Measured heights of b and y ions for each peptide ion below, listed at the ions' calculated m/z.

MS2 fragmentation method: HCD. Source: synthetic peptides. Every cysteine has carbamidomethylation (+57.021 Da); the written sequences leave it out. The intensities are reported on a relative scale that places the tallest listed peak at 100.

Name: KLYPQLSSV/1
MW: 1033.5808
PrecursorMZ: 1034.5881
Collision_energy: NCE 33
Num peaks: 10
205.118 7 y2
242.186 2 b2
292.150 2 y3
405.250 20 b3
533.293 4 y5
630.346 100 y6
743.445 18 b6
793.409 22 y7
830.477 10 b7
917.509 5 b8

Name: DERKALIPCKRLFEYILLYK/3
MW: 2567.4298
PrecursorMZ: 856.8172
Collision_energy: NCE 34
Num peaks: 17
147.113 86 y1
245.077 9 b2
310.176 69 y2
401.178 10 b3
413.743 8 b7^2
423.260 29 y3
529.273 6 b4
684.382 9 b11^2
713.394 8 b6
826.478 33 b7
878.980 22 b14^2
960.512 57 b15^2
1017.054 65 b16^2
1073.596 100 b17^2
1130.138 54 b18^2
1211.656 14 b10
1211.669 14 b19^2

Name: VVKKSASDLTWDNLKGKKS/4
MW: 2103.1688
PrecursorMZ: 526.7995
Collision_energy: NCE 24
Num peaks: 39
106.050 5 y1
199.144 31 b2
228.171 2 b4^2
234.145 8 y2
234.150 8 b7^3
274.182 2 y5^2
307.205 2 b6^2
330.724 3 y6^2
350.721 4 b7^2
359.201 2 y9^3
387.745 17 y7^2
392.884 5 y10^3
408.235 31 b8^2
419.261 7 y4
430.579 5 y11^3
445.259 5 y8^2
464.777 18 b9^2
468.921 2 y12^3
497.932 2 y13^3
515.301 13 b10^2
538.298 43 y9^2
547.356 9 y5
588.822 68 y10^2
593.320 7 y16^3
613.403 2 b6
624.351 7 b17^3
636.018 100 y17^3
645.364 18 y11^2
665.854 10 b12^2
667.049 4 b18^3
669.041 30 y18^3
702.878 9 y12^2
722.875 4 b13^2
746.394 5 y13^2
774.483 2 y7
779.417 4 b14^2
815.462 4 b8
889.476 5 y16^2
928.546 2 b9

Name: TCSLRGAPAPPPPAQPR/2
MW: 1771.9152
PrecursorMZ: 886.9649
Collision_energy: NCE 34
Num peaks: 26
175.119 28 y1
262.086 13 b2
272.172 28 y2
349.118 14 b3
400.230 8 y3
430.243 18 y8^2
457.729 22 b9^2
506.256 36 b10^2
554.782 20 b11^2
568.320 10 y5
618.303 28 b5
656.368 12 y13^2
665.373 18 y6
712.910 12 y14^2
746.361 16 b7
756.426 19 y15^2
762.426 24 y7
859.478 70 y8
914.451 78 b9
930.516 11 y9
1011.504 23 b10
1027.568 100 y10
1098.605 14 y11
1155.627 69 y12
1373.699 15 b14
1501.758 29 b15

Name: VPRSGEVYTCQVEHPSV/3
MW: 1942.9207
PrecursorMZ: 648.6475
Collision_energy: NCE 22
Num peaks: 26
118.086 10 y1
302.171 45 y3
363.201 16 b7^2
398.203 12 y7^2
439.230 45 y4
444.732 37 b8^2
478.219 44 y8^2
495.256 41 b9^2
528.743 72 y9^2
568.273 55 y5
575.271 23 b10^2
610.274 40 y10^2
626.326 36 b6
639.301 100 b11^2
667.341 62 y6
688.835 57 b12^2
725.394 88 b7
753.356 43 b13^2
795.400 61 y7
821.886 54 b14^2
888.457 77 b8
913.928 13 b16^2
955.430 80 y8
989.505 35 b9
1056.478 72 y9
1219.541 12 y10

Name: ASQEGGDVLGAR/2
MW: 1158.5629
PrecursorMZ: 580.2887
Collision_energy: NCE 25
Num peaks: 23
159.076 9 b2
175.119 5 y1
246.156 4 y2
287.135 12 b3
303.178 32 y3
372.704 1 y8^2
416.178 24 b4
416.262 23 y4
437.225 1 y9^2
473.199 5 b5
501.254 46 y10^2
515.330 13 y5
530.221 2 b6
544.770 19 y11^2
630.357 10 y6
645.247 4 b7
687.378 23 y7
744.400 100 y8
857.400 4 b9
873.442 71 y9
914.421 1 b10
985.458 3 b11
1001.501 7 y10